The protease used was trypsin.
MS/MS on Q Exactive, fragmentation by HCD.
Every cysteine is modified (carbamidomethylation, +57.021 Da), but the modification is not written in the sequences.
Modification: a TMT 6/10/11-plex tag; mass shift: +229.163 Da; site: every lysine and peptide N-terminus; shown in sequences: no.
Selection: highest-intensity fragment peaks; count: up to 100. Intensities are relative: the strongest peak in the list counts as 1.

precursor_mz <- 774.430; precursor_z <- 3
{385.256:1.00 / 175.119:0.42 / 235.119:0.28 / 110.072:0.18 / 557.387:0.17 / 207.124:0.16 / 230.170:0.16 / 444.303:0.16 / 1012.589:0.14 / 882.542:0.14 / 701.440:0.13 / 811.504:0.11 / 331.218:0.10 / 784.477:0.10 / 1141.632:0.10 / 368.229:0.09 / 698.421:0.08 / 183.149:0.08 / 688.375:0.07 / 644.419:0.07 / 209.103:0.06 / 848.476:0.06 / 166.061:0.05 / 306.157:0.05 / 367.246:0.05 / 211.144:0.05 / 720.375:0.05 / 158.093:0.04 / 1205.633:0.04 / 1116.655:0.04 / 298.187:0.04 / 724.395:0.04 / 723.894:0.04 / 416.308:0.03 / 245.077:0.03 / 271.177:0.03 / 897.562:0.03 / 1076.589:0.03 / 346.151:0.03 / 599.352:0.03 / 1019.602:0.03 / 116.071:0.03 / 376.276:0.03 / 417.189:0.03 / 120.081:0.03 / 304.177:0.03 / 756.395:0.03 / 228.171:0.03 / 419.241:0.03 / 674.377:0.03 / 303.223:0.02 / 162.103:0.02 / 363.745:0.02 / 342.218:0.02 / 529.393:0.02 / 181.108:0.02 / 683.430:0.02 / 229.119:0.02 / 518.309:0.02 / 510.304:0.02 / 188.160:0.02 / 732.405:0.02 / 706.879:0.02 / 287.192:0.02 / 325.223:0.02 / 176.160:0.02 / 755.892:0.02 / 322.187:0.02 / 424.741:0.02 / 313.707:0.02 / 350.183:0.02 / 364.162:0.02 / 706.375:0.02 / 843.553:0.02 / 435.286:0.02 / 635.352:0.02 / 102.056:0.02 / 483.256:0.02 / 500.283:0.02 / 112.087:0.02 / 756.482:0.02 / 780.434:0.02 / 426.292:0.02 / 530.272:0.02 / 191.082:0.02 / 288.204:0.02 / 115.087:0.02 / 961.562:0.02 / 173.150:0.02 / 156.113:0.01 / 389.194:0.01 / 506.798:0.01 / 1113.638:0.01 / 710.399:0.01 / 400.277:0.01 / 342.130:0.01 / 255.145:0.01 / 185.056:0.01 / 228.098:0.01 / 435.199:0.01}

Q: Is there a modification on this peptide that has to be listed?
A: Yes, oxidation on M6.

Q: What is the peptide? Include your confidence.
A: TLISGM(+15.99)IDEPHAIVVDPLR
Reliability: 0.99

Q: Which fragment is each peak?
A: 385.26 (y3), 175.12 (y1), 235.12 (int. PH), 110.07 (H immonium), 557.39 (b3), 207.12 (int. PH-CO), 230.17 (whole tag), 444.30 (b2), 1012.59 (b8-CH4SO), 882.54 (y8), 701.44 (b5), 811.50 (y7), 331.22 (b1), 784.48 (b6-CH4SO), 1141.63 (b9-CH4SO), 368.23 (y3-NH3), 698.42 (y6), 183.15 (int. PL-CO), 644.42 (b4), 209.10 (int. HA), 848.48 (b6), 306.16 (int. PHA), 367.25 (y3-H2O), 211.14 (int. PL), 720.38 (b11++), 158.09 (y1-NH3), 1205.63 (b9), 1116.66 (y10), 416.31 (a2), 245.08 (int. DE), 271.18 (y2-NH3), 897.56 (b7-CH4SO), 1076.59 (b8), 346.15 (int. EPH-H2O), 599.35 (y5), 1019.60 (y9), 756.40 (b12++ isotope), 419.24 (int. PHAI), 303.22 (a1), 529.39 (a3), 181.11 (int. HA-CO), 683.43 (b5-H2O), 229.12 (int. ID), 518.31 (int. PHAIV), 510.30 (y9++), 755.89 (b12++), 322.19 (int. HAI), 364.16 (int. EPH), 102.06 (E immonium), 483.26 (y4-NH3), 500.28 (y4), 112.09 (R-NH3 immonium), 426.29 (b2-H2O), 288.20 (y2), 961.56 (b7), 342.13 (int. DEP), 435.20 (int. EPHA)

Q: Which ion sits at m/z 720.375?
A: Peak at m/z 720.375, assigned b11++: the first 11 residues (TLISGMIDEPH), charge 2+.

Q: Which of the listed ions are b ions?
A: b1, b2, b3, b4, b5, b6, b7, b8, b9, b11 and b12.

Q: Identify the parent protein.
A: Prolow-density lipoprotein receptor-related protein 1 (Lrp1, Q91ZX7), residues 3995 to 4013.

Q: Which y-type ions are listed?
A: y1, y2, y3, y4, y5, y6, y7, y8, y9 and y10.